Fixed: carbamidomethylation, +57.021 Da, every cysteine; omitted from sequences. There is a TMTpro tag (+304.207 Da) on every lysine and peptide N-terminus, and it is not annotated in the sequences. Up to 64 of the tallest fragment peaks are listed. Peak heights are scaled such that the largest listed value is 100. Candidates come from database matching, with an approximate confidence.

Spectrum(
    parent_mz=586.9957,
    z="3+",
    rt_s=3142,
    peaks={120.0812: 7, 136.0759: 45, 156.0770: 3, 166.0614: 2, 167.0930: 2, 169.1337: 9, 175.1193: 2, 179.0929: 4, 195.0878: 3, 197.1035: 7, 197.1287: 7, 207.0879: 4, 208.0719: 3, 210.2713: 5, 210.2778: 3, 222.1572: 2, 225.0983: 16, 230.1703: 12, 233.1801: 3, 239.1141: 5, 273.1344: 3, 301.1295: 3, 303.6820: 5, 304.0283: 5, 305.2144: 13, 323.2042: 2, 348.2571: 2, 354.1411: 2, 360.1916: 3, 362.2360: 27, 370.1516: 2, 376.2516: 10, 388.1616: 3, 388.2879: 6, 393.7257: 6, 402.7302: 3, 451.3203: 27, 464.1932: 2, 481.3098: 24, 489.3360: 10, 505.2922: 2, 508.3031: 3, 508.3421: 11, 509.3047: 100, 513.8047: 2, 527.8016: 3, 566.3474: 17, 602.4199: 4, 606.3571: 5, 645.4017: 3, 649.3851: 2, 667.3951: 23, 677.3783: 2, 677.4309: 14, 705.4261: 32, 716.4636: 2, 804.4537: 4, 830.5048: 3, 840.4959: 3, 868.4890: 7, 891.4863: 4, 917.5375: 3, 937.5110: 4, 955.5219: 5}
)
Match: GFPVYSHTDK
How sure: secure
Close rivals: none found
Modifications: only the fixed ones; Calculated mass: 1757.9598 Da; Mass error: +3.1 ppm; Share of listed intensity explained: 77%; Bond coverage: 9 of 9; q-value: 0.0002; Source protein: Glycine N-acyltransferase (Glyat, Q5PQT3); Species: Rattus norvegicus; Measured neutral mass: 1757.965 Da; Residues the ladder does not order: none
Matched peaks:
y1: 451.3203
y2: 566.3474
y3: 667.3951
y4: 804.4537
y4^2: 402.7302
y5: 891.4863
b1: 362.2360
b2: 509.3047
b3: 606.3571
b4: 705.4261
b5: 868.4890
b6: 955.5219
y3-H2O: 649.3851
y4-H2O^2: 393.7257
b6-H2O: 937.5110
a2: 481.3098
a4: 677.4309
a5: 840.4959
int. PV-CO: 169.1337
int. SH-CO: 197.1035
int. PV: 197.1287
int. SH-H2O: 207.0879
int. SH: 225.0983
int. HT: 239.1141
int. HTD: 354.1411
int. PVY: 360.1916
int. YSH-H2O: 370.1516
int. YSH: 388.1616
F immonium: 120.0812
Y immonium: 136.0759
whole tag: 305.2144

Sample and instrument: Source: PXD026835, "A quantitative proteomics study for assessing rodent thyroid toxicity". Sample source (organism): Rattus norvegicus. Cleavage enzyme: trypsin. Mass spectrometer Q Exactive HF, fragmentation HCD.